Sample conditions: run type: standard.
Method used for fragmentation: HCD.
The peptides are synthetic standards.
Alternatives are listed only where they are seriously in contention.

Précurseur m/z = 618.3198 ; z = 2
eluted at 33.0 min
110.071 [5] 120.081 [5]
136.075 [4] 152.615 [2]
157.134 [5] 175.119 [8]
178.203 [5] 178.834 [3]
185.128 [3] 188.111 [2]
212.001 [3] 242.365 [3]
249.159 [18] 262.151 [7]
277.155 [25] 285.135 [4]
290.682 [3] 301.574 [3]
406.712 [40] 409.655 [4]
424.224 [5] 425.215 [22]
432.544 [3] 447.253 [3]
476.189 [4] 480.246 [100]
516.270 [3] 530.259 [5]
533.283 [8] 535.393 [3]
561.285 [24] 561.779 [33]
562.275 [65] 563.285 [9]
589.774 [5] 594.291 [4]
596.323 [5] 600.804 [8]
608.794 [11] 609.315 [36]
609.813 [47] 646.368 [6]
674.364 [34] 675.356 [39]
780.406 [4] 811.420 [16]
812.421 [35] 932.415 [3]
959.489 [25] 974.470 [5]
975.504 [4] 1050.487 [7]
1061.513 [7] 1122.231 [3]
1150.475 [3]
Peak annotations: immonium H = 110.071, immonium F = 120.081, immonium Y = 136.075, y1 = 175.119, a2 = 249.159, y2 = 262.151, b2 = 277.155, internal-FH = 285.135, y6++ = 406.712, b3 = 424.224, y3 = 425.215, y7++ = 480.246, b4 = 561.285, y8++ = 561.779, y4 = 562.275, precursor-H2O++ = 609.315, precursor-NH3++ = 609.813, a5 = 646.368, b5 = 674.364, y5 = 675.356, b6 = 811.420, y6 = 812.421, y7 = 959.489, b8 = 1061.513
Candidate peptides:
1. LYFHLHYSR (confidence 99%)
Modified residues: none
Calculated monoisotopic mass: 1234.6247 Da
Residues the ladder does not order: none